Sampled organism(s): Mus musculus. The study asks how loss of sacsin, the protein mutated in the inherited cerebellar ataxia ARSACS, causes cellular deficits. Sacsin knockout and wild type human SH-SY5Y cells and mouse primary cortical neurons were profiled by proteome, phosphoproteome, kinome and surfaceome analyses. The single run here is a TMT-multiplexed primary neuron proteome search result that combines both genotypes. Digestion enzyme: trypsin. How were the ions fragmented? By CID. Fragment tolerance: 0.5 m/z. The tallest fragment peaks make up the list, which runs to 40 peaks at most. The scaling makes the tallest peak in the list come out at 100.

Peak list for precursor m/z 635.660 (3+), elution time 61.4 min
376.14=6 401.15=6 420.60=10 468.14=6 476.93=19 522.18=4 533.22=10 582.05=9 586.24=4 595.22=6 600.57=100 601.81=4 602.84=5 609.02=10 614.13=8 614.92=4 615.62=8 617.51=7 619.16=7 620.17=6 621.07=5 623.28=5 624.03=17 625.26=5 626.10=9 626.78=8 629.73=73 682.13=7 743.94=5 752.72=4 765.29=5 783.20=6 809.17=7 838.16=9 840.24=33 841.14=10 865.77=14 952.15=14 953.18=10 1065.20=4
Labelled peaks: 401.15 [y3 +LLR], 595.22 [y4 +H[Carbamidomethyl]], 682.13 [y5 +S], 783.20 [y6 +T], 840.24 [y7 +G], 420.60 [y7++], 476.93 [y8++ +L], 522.18 [b2 +[TMT6plex]-YE], 838.16 [b5 +DSN], 952.15 [b6 +N], 1065.20 [b7 +L], 533.22 [b7++], 752.72 [b11++], 809.17 [b12++ +L], 865.77 [b13++ +L], 765.29 [y6-H2O], 582.05 [y10-H2O++], 619.16 [b3-H2O], 609.02 [a3], 626.10 [y11-NH3++ or y11-H2O++], 629.73 [parent-H2O+++], 841.14 [y7 iso1], 953.18 [b6 iso1]
Possible sequences:
- [TMT6plex]-YEDSNNLGTSH[Carbamidomethyl]LLR	fairly high
Calculated monoisotopic mass: 1903.9591 Da | Intensity explained: 59% | Bonds covered: 10 of 13 | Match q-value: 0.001 | Taxon: Mus musculus | Measured neutral mass: 1903.958 Da | Order not shown by the fragments: Y1-E2, D3-N5